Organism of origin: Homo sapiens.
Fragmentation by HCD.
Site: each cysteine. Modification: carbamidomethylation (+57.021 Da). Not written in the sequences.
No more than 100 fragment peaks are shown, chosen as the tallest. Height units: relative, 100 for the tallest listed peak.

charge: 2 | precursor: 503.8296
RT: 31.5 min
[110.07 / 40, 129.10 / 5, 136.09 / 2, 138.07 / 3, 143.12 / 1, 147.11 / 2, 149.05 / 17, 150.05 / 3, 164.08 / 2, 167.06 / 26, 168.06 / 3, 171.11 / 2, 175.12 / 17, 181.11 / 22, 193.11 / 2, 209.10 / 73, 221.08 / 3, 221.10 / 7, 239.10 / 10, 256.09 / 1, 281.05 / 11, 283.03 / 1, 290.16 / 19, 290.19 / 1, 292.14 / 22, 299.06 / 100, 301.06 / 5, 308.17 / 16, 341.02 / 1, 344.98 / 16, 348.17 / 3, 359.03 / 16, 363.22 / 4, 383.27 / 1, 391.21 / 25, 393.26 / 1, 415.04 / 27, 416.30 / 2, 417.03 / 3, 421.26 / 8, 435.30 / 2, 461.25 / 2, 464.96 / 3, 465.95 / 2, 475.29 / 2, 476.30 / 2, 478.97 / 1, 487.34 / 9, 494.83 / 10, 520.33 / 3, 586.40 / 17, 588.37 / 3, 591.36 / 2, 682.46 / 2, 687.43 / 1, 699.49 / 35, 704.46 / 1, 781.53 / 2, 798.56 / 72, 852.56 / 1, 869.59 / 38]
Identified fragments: y1 175.12, y3 416.30, y4 487.34, y5 586.40, y6 699.49, y7 798.56, y8 869.59, y8++ 435.30, b2 209.10, b3 308.17, b4 421.26, b5 520.33, b6 591.36, y6-NH3 682.46, y7-NH3 781.53, y8-NH3 852.56, b3-H2O 290.16, a2 181.11, a4 393.26, prec-H2O++ 494.83, internal AV-CO 143.12, internal AV 171.11, internal AVLV 383.27, Imm-H 110.07
Possible sequences:
#1 HAVLVALKR, 0.99
PTMs: none
Molecular formula: C46H83N15O10
Monoisotopic mass: 1005.6447 Da
Mass error: -0.1 ppm
Explained intensity: 54%
Bonds covered: 7 of 8
Residues whose order the peaks leave open: L7-K8